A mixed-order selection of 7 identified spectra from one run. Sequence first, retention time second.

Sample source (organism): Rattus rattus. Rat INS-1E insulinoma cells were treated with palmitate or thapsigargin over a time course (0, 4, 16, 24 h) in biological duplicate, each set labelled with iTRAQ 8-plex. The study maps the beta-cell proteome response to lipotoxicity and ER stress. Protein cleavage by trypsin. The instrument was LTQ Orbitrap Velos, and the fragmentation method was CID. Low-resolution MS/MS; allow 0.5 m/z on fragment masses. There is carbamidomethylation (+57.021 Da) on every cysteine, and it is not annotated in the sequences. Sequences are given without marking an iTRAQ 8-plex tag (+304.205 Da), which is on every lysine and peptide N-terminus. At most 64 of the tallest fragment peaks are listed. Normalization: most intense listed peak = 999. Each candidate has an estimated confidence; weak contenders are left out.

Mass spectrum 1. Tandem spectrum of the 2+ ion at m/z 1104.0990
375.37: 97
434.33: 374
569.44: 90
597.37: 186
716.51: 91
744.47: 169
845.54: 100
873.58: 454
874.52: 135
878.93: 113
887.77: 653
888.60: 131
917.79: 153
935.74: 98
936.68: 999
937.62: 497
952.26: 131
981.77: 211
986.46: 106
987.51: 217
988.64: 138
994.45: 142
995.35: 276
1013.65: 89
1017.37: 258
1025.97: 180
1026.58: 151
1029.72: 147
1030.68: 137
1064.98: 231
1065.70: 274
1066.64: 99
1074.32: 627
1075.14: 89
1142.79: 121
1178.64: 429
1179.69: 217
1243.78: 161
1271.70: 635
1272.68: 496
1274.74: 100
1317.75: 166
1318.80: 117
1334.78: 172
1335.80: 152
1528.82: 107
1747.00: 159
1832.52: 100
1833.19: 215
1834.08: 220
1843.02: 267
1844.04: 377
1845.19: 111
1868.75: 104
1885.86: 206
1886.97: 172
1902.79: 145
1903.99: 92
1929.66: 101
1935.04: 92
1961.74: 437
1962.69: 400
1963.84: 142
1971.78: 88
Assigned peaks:
y_3 375.37
y_5 936.68
y_6 1065.70
y_7 1178.64
y_8 1334.78
y_11^2 887.77
b_1 434.33
b_2 597.37
b_3 744.47
b_4 873.58
b_5 1029.72
b_6 1142.79
b_7 1271.70
b_9 1833.19
b_10^2 981.77
b_11^2 1017.37
y_8-17 1317.75
a_2 569.44
a_3 716.51
a_4 845.54
a_7 1243.78
b_4 isotope 874.52
y_5 isotope 937.62
y_6 isotope 1066.64
y_7 isotope 1179.69
b_7 isotope 1272.68
y_8-17 isotope 1318.80
y_8 isotope 1335.80
b_9 isotope 1834.08
Sequence: EYFERLEKEEAR [0.99]
Eluted at 41.0 min

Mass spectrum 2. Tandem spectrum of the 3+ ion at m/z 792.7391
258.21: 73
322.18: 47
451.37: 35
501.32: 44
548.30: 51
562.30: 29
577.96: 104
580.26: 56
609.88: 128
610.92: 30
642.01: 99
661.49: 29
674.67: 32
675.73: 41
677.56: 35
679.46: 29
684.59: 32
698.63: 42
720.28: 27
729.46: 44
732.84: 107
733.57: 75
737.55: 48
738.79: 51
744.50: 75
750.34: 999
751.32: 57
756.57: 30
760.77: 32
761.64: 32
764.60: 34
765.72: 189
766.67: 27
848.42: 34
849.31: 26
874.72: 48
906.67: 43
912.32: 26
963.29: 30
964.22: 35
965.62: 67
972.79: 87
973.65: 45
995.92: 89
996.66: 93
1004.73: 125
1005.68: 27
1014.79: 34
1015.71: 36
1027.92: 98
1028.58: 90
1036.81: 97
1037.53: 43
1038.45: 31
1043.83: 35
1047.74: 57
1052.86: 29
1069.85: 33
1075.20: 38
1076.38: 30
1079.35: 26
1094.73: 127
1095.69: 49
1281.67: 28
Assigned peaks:
y_2 322.18
y_3 451.37
y_7 912.32
y_10^2 642.01
b_1 737.55
b_3 965.62
b_4 1094.73
b_7^2 732.84
b_10^2 906.67
b_12^2 1027.92
b_4 isotope 1095.69
Sequence: KVEEVRDAM(+15.99)ENEM(+15.99)R [0.99]
Eluted at 25.5 min

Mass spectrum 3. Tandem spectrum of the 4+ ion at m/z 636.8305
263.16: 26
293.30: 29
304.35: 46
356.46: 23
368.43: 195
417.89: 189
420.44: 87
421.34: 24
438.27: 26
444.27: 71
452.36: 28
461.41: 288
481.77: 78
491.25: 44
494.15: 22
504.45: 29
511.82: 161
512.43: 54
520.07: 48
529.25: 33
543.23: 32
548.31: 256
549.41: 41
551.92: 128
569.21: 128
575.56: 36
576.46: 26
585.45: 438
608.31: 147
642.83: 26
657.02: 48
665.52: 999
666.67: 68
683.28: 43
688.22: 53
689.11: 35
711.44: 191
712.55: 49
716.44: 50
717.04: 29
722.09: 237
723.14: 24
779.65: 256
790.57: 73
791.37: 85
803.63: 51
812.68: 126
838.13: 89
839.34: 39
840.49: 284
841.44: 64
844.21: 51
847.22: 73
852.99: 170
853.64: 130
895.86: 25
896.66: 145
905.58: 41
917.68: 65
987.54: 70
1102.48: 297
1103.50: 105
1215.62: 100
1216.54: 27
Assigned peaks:
y_2^2 304.35
y_3^2 368.43
y_4^2 417.89
y_5^2 461.41
y_6^2 511.82
y_7^2 585.45
y_8^2 665.52
y_9^2 722.09
y_10^2 779.65
y_11^2 852.99
y_11^3 569.21
y_12^2 917.68
b_2 491.25
b_3 548.31
b_4 711.44
b_5 840.49
b_6 987.54
b_7 1102.48
b_7^2 551.92
b_8 1215.62
b_8^2 608.31
b_11^2 812.68
b_13^2 905.58
b_13-18^2 896.66
b_3 isotope 549.41
b_4 isotope 712.55
b_5 isotope 841.44
b_7 isotope 1103.50
b_8 isotope 1216.54
Sequence: DAGYEFDICFTSVQKR [0.99]
Eluted at 50.1 min

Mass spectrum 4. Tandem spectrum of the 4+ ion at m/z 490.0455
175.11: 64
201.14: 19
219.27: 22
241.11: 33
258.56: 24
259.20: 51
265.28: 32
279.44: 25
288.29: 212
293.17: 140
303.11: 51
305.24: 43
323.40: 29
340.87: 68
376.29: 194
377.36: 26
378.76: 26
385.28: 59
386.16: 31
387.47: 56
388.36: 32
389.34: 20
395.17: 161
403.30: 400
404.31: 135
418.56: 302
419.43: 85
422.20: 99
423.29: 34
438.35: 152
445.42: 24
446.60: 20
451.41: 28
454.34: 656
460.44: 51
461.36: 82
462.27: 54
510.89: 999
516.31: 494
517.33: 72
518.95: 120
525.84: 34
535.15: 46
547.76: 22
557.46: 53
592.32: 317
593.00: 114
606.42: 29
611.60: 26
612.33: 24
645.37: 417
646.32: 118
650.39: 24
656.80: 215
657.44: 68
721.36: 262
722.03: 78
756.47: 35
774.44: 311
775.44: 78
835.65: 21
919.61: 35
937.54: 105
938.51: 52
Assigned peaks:
y_1 175.11
y_2 288.29
y_3 403.30
y_4 516.31
y_5 645.37
y_5^2 323.40
y_6 774.44
y_7 937.54
y_8^2 525.84
y_10^3 518.95
b_3^2 454.34
b_4^2 510.89
b_5^2 592.32
b_6^2 656.80
b_7^2 721.36
b_9^2 835.65
y_3-18 385.28
y_6-18 756.47
a_1 376.29
y_4 isotope 517.33
y_5 isotope 646.32
y_6 isotope 775.44
y_7 isotope 938.51
Sequence: VKALYEELDLR [0.99]
Eluted at 55.5 min

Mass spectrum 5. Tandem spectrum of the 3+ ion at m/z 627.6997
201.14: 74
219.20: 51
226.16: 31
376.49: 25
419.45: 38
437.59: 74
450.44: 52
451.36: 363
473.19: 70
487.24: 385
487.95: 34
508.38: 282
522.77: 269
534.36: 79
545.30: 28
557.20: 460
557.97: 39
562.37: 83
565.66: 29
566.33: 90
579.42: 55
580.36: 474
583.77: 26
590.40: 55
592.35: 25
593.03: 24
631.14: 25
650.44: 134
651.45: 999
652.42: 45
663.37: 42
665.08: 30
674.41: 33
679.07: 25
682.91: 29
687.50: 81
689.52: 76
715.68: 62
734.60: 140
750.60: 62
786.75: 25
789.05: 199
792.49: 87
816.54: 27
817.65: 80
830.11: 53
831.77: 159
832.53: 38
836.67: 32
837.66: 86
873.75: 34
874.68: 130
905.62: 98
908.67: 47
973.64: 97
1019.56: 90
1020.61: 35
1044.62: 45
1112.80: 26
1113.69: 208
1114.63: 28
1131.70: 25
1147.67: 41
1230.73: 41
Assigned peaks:
y_1 451.36
y_2 580.36
y_3 651.45
y_4 750.60
y_5 837.66
y_5^2 419.45
y_6 908.67
b_3 590.40
b_4 689.52
b_5 817.65
b_6 874.68
b_7 973.64
b_7^2 487.24
b_8 1044.62
b_8^2 522.77
b_9 1131.70
b_9^2 566.33
b_10 1230.73
b_9-18 1113.69
b_9-18^2 557.20
a_3 or y_2-18 562.37
y_3 isotope 652.42
b_9-18 isotope 1114.63
Sequence: EGVVQGVASVAEK [0.99]
Eluted at 45.9 min

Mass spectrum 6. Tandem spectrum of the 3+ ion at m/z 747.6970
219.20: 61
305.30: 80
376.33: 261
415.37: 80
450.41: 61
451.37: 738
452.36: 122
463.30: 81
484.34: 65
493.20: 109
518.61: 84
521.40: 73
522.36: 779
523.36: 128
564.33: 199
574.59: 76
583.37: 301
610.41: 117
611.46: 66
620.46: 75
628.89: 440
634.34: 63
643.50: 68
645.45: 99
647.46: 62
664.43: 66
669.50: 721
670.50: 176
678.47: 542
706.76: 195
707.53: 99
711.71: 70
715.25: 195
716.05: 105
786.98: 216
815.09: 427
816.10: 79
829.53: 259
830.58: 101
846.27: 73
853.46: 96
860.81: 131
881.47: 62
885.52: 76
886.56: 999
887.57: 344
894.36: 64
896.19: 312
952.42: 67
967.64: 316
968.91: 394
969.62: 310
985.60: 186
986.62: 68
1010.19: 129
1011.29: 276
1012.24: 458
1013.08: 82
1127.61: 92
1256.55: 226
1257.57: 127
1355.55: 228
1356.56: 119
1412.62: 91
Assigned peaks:
y_1 451.37
y_2 522.36
y_3 669.50
y_4 829.53
y_4^2 415.37
y_5 886.56
y_6 985.60
b_1 376.33
b_2 463.30
b_3 610.41
b_5 853.46
b_7 1127.61
b_7^2 564.33
b_8 1256.55
b_8^2 628.89
b_9 1355.55
b_9^2 678.47
b_10 1412.62
b_10^2 706.76
b_11^2 786.98
b_12^2 860.81
b_13^2 896.19
b_6 or y_6-18 967.64
y_1 isotope 452.36
y_2 isotope 523.36
y_3 isotope 670.50
y_4 isotope 830.58
y_5 isotope 887.57
y_6 isotope 986.62
b_8 isotope 1257.57
b_9 isotope 1356.56
Sequence: ASFENNCEVGCFAK [0.99]
Eluted at 42.9 min

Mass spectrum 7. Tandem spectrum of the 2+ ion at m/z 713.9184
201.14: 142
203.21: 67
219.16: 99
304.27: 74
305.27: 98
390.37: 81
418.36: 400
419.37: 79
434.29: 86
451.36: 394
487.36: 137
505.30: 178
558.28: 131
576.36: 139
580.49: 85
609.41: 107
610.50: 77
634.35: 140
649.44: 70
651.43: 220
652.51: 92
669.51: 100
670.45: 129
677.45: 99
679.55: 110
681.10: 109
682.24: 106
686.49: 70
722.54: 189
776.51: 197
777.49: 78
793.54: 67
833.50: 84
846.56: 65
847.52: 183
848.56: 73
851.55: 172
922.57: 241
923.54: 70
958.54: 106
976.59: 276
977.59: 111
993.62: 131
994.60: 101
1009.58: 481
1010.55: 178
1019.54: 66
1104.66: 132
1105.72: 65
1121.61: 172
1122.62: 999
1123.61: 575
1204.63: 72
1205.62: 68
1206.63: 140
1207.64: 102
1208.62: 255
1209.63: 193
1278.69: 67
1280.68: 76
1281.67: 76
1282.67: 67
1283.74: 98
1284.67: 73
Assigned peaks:
y_1 451.36
y_2 580.49
y_3 651.43
y_4 722.54
y_5 851.55
y_6 922.57
y_7 1009.58
b_1 418.36
b_3 576.36
b_5 776.51
b_6 847.52
b_7 976.59
y_1-17 434.29
y_3-17 634.35
y_5-18 833.50
b_2-18 487.36
b_7-18 958.54
a_1 390.37
a_4 677.45
b_2 or y_7^2 505.30
b_1 isotope 419.37
y_3 isotope 652.51
b_5 isotope 777.49
b_6 isotope 848.56
y_6 isotope 923.54
b_7 isotope 977.59
y_7 isotope 1010.55
Sequence: LSAEAAEK [0.99]
Eluted at 27.5 min